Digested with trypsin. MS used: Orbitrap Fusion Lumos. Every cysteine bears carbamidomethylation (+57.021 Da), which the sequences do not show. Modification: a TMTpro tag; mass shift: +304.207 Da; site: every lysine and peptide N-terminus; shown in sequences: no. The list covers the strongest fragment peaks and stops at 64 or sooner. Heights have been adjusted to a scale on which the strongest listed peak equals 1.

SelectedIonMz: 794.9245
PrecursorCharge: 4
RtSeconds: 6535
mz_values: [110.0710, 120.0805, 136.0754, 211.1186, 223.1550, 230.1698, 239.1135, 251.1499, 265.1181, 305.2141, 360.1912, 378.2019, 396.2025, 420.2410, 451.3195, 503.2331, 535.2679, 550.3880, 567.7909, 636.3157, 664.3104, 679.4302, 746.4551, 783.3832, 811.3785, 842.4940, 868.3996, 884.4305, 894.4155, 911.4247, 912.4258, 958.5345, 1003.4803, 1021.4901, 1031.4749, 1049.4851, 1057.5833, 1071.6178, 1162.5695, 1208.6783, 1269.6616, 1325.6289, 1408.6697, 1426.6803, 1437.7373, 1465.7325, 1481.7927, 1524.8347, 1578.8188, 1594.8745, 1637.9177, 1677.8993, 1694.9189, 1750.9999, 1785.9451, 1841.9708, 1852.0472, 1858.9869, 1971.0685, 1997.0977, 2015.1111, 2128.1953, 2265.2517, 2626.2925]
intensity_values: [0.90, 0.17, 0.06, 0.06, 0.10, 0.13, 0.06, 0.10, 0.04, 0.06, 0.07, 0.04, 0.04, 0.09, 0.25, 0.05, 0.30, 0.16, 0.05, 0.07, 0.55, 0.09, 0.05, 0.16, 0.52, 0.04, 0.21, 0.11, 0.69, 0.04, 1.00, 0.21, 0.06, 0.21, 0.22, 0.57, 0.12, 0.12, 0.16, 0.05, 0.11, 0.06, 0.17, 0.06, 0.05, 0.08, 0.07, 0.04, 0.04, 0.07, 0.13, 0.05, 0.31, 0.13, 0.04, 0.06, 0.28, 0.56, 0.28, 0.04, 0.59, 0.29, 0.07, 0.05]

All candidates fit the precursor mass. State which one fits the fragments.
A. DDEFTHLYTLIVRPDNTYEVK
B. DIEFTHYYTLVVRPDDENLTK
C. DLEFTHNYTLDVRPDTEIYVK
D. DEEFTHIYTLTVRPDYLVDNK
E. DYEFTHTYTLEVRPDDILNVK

Option A. Count the b and y ions that match: 22 for A, 3 for B, 3 for C, 3 for D and 3 for E.

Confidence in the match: secure
Matched peaks:
* 451.3195 = y1+
* 550.3880 = y2+
* 679.4302 = y3+
* 842.4940 = y4+
* 1057.5833 = y6+
* 1269.6616 = y8+
* 1524.8347 = y10+
* 1637.9177 = y11+
* 1750.9999 = y12+
* 1852.0472 = y13+
* 2015.1111 = y14+
* 2128.1953 = y15+
* 2265.2517 = y16+
* 420.2410 = b1+
* 535.2679 = b2+
* 664.3104 = b3+
* 811.3785 = b4+
* 912.4258 = b5+
* 1049.4851 = b6+
* 1162.5695 = b7+
* 1325.6289 = b8+
* 1426.6803 = b9+
* 1997.0977 = y14-H2O+
* 894.4155 = b5-H2O+
* 1031.4749 = b6-H2O+
* 1408.6697 = b9-H2O+
* 636.3157 = a3+
* 783.3832 = a4+
* 884.4305 = a5+
* 1021.4901 = a6+
* 211.1186 = int TH-CO
* 223.1550 = int HL-CO
* 239.1135 = int TH
* 251.1499 = int HL
* 265.1181 = int YT
* 360.1912 = int LYT-H2O
* 378.2019 = int LYT
* 110.0710 = H immonium
* 120.0805 = F immonium
* 136.0754 = Y immonium
* 305.2141 = whole tag